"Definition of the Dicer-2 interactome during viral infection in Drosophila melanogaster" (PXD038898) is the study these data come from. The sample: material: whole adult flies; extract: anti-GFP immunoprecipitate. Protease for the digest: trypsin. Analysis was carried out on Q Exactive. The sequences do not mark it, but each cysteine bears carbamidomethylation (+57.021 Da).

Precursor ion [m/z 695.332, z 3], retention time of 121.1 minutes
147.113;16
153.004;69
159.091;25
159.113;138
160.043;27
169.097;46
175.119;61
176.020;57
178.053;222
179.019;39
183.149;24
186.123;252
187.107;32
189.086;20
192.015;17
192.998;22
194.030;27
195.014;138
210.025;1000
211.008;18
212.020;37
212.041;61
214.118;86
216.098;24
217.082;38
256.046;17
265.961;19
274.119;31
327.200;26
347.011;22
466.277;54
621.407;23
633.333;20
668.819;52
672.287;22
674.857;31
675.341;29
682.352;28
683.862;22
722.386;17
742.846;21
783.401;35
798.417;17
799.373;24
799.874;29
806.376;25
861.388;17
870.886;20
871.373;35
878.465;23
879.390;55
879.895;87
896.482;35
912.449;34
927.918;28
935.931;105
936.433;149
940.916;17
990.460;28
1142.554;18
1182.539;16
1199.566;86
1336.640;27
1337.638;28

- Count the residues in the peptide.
  A total of 17 residues.

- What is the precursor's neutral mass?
  2082.974 Da, obtained as 3 × (m/z − 1.00728).

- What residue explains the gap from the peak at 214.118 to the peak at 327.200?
  A difference of 113.082 is observed; it matches leucine or isoleucine (L/I), residue mass 113.084.

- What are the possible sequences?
  NVLCNFHGMDLTTDKYR (prob. 0.90)

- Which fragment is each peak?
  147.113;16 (?)
153.004;69 (?)
159.091;25 (?)
159.113;138 (?)
160.043;27 (?)
169.097;46 (?)
175.119;61 (y1+)
176.020;57 (?)
178.053;222 (?)
179.019;39 (?)
183.149;24 (?)
186.123;252 (a2+)
187.107;32 (?)
189.086;20 (?)
192.015;17 (?)
192.998;22 (?)
194.030;27 (?)
195.014;138 (?)
210.025;1000 (?)
211.008;18 (?)
212.020;37 (?)
212.041;61 (?)
214.118;86 (b2+)
216.098;24 (?)
217.082;38 (?)
256.046;17 (?)
265.961;19 (?)
274.119;31 (?)
327.200;26 (b3+)
347.011;22 (?)
466.277;54 (y3+)
621.407;23 (?)
633.333;20 (?)
668.819;52 (y11++)
672.287;22 (?)
674.857;31 (?)
675.341;29 (?)
682.352;28 (y5+)
683.862;22 (?)
722.386;17 (?)
742.846;21 (?)
783.401;35 (y6+)
798.417;17 (?)
799.373;24 (y13++)
799.874;29 (y13++ isotope)
806.376;25 (?)
861.388;17 (?)
870.886;20 (?)
871.373;35 (?)
878.465;23 (y7-H2O+)
879.390;55 (y14++)
879.895;87 (y14++ isotope)
896.482;35 (y7+)
912.449;34 (?)
927.918;28 (?)
935.931;105 (y15++)
936.433;149 (y15++ isotope)
940.916;17 (?)
990.460;28 (?)
1142.554;18 (y9+)
1182.539;16 (y10-NH3+)
1199.566;86 (y10+)
1336.640;27 (y11+)
1337.638;28 (y11+ isotope)

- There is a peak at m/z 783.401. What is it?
  Ion: y6+. m/z: 783.401. Corresponds to the last 6 residues (TTDKYR), charge 1+.

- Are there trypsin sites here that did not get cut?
  1 left uncut: after K15.